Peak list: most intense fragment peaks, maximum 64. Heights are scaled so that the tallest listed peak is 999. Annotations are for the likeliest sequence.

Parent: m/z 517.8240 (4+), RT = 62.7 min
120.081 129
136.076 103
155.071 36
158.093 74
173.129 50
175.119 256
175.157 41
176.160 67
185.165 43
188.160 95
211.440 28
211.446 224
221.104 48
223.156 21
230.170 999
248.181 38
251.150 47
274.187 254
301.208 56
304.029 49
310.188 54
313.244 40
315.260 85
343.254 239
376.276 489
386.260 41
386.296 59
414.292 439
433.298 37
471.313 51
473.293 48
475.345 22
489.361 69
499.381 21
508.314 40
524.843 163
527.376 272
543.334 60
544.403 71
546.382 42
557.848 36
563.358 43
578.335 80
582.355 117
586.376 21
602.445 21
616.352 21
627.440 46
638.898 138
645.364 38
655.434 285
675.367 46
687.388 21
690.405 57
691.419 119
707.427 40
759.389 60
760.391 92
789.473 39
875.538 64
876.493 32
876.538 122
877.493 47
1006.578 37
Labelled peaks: {"376.28": "y1", "578.34": "y3", "691.42": "y4", "524.84": "y5^2", "582.36": "y6^2", "638.90": "y7^2", "707.43": "y8^2", "343.25": "b1", "414.29": "b2", "527.38": "b3", "655.43": "b4", "473.29": "y2-18", "315.26": "a1", "386.30": "a2", "499.38": "a3", "627.44": "a4", "586.38": "LDK[+229.1629] internal", "230.17": "cleaved tag"}
Match: [+229.1629]-IAIQHLDK[+229.1629]ISDK[+229.1629], confident, 99%
Modifications: a TMT 6/10/11-plex tag on the N-terminus, a TMT 6/10/11-plex tag on K8 and a TMT 6/10/11-plex tag on K12 | Formula: C85[13C]12H165N20[15N]3O25 | Theoretical neutral mass: 2067.2661 Da | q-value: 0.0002 | Species: Mus musculus | Precursor neutral mass: 2067.267 Da | Order not fixed by the main ion series: S10-D11

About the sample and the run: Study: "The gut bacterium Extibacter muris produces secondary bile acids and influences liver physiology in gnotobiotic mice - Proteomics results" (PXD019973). The sample under study is from Mus musculus. Conditions of this sample: material: liver. The digesting enzyme was trypsin. Measured on Q Exactive HF.